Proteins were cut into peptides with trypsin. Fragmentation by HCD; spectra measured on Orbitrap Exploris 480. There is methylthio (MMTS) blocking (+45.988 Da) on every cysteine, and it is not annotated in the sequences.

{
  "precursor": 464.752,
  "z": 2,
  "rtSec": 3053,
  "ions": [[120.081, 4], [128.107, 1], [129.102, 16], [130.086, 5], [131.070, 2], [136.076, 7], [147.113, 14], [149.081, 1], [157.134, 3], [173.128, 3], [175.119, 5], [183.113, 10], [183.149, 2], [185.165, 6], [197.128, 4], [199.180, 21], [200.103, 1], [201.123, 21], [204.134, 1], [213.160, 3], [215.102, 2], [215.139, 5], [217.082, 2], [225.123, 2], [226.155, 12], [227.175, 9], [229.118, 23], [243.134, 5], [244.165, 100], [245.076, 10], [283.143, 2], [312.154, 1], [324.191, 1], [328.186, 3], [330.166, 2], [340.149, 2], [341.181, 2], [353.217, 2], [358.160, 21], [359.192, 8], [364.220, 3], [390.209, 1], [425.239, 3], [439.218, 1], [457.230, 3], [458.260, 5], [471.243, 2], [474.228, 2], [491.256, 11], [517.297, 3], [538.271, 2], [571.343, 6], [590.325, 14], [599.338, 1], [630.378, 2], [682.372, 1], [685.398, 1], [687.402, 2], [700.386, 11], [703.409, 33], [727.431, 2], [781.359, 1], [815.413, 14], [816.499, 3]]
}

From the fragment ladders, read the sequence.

Precursor (2+) at m/z 464.752: neutral mass 927.489 Da.

y ladder from the C-terminus, baseline water + proton = 19.018:
y1 147.113: +128.095 = K
y2 244.165: +97.052 = P
y3 359.192: +115.027 = D
y4 458.260: +99.068 = V
y5 571.343: +113.083 = L/I
y6 700.386: +129.043 = E
y7 815.413: +115.027 = D
Remainder from the last y ion to MH+: 113.08 = L/I

b ladder, starting at 1.007 for a proton, read from the N-terminus:
b2 229.118: +228.111 = a gap that could be D + L/I, or E + V, or M + P
b3 358.160: +129.042 = E
b4 471.243: +113.083 = L/I

The assignment is LDELVDPK, and calculation gives its mass as 927.491 Da. The mass differences alone cannot distinguish L from I.

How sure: firm
Ion assignments:
147.113,y1
244.165,y2
359.192,y3
458.260,y4
571.343,y5
700.386,y6
815.413,y7
229.118,b2
358.160,b3
471.243,b4
129.102,y1-H2O
130.086,y1-NH3
226.155,y2-H2O
341.181,y3-H2O
682.372,y6-H2O
340.149,b3-H2O
201.123,a2
330.166,a3
185.165,int(LV-CO)
213.160,int(LV)
215.102,int(VD)
215.139,int(EL-CO)
217.082,int(DE-CO)
225.123,int(EL-H2O)
243.134,int(EL)
245.076,int(DE)
312.154,int(VDP)
328.186,int(LVD)
425.239,int(LVDP)
457.230,int(DELV)